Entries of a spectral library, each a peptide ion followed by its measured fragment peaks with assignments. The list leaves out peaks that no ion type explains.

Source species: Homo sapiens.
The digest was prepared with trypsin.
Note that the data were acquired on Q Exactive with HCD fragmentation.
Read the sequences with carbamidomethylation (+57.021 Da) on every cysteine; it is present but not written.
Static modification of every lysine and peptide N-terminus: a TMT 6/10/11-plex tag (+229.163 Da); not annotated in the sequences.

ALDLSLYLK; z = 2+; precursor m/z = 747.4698
136.0756: 512 [imm. Y]
201.1237: 222 [internal LS]
230.1701: 9418 [whole tag]
273.2120: 2313 [a1]
301.2073: 5117 [b1]
376.2755: 4890 [y1]
386.2957: 576 [a2]
414.2916: 2744 [b2]
489.3592: 2839 [y2]
529.3185: 9999 [b3]
642.4030: 2495 [b4]
652.4226: 3820 [y3]
711.4226: 1326 [b5-H2O]
729.4349: 5141 [b5]
738.4634: 461 [p-H2O++]
765.5063: 1279 [y4]
814.5199: 421 [a6]
824.5118: 961 [b6-H2O]
842.5181: 2517 [b6]
852.5389: 2021 [y5]
965.6223: 2175 [y6]
1005.5840: 2610 [b7]
1080.6538: 1667 [y7]
1118.6681: 471 [b8]
Reliability: near certain